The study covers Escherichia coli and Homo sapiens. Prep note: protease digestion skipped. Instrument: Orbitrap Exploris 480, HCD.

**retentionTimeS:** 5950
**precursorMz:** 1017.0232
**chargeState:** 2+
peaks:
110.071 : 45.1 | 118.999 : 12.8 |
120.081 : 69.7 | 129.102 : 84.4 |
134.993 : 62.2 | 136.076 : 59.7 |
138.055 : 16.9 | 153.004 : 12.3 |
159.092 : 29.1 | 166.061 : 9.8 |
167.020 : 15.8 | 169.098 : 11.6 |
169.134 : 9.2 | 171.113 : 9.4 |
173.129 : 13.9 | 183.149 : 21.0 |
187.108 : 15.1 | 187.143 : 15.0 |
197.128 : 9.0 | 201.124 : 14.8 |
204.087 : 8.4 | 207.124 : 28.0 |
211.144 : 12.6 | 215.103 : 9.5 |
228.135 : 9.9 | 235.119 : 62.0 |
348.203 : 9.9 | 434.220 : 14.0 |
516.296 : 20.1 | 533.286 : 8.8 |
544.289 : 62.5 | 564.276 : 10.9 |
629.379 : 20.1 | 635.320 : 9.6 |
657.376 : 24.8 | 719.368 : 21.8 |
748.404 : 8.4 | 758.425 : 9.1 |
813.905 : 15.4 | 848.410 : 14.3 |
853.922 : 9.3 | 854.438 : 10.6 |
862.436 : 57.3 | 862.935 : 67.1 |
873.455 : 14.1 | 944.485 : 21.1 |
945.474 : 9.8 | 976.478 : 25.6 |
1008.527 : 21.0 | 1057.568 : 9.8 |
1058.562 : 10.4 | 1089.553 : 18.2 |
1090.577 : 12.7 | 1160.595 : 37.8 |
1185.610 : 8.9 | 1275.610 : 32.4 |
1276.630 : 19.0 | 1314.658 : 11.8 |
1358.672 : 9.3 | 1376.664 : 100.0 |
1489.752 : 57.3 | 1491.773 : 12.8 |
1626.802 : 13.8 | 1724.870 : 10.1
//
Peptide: (-17.03)-QVVPHITDAIQEWVMRQ
Match confidence: 0.90
PTMs: cyclisation to pyroglutamate on the N-terminus | Molecular formula: C91H141N25O26S | Precursor mass error: +5.8 ppm | Backbone bonds with an ion: 12 of 16 | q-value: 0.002 | Neutral mass: 2032.032 Da | Order not shown by the fragments: Q1-V3, M15-Q17
Peak annotations: 110.07 [H immonium], 159.09 [W immonium], 169.13 [internal-VP-CO], 197.13 [internal-VP], 207.12 [internal-PH-CO], 235.12 [internal-PH], 348.20 [internal-PHI], 434.22 [y3], 516.30 [a5], 533.29 [y4], 544.29 [b5], 564.28 [internal-PHITD], 629.38 [a6], 635.32 [internal-PHITDA], 657.38 [b6], 719.37 [y5], 758.43 [b7], 813.91 [y13(2+)], 848.41 [y6], 853.92 [y14-NH3(2+)], 862.44 [y14(2+)], 862.94 [y14(2+) isotope], 873.46 [b8], 944.49 [b9], 976.48 [y7], 1057.57 [b10], 1058.56 [b10 isotope], 1089.55 [y8], 1160.60 [y9], 1185.61 [b11], 1275.61 [y10], 1314.66 [b12], 1358.67 [y11-H2O], 1376.66 [y11], 1489.75 [y12], 1626.80 [y13]